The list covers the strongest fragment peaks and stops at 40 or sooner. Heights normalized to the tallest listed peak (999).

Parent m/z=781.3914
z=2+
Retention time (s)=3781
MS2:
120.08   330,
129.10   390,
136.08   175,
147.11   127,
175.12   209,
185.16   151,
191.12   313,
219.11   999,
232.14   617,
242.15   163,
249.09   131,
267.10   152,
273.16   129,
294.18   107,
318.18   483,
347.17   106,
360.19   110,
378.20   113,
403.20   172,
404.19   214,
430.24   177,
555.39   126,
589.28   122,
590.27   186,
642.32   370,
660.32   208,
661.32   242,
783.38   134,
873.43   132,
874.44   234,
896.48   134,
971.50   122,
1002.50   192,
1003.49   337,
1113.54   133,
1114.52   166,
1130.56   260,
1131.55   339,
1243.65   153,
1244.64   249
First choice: FAVLQENVAWGN[Deamidated]GR [moderate]; alternatively FAVLQ[Deamidated]ENVAWGNGR [very low]
The peaks do not settle the modification site.
Neutral mass: 1560.768 Da
Labelled peaks (top candidate): 120.08: immonium F, 175.12: y1, 191.12: a2, 219.11: b2, 232.14: y2, 242.15: int LQ, 318.18: b3, 347.17: y3, 404.19: y4, 590.27: y5

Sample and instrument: The origin of the sample is Homo sapiens. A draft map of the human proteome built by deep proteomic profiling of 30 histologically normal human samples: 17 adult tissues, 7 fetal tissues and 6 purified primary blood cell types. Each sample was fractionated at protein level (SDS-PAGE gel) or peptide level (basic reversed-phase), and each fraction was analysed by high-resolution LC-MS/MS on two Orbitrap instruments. Sample details: clinical group: histologically normal; time: fetal; material: gut; extract: basic reversed-phase peptide fractionation; method: basic reversed-phase fractionation, LTQ Orbitrap Elite; fraction: 13. The digesting enzyme was trypsin. Ions fragmented via HCD.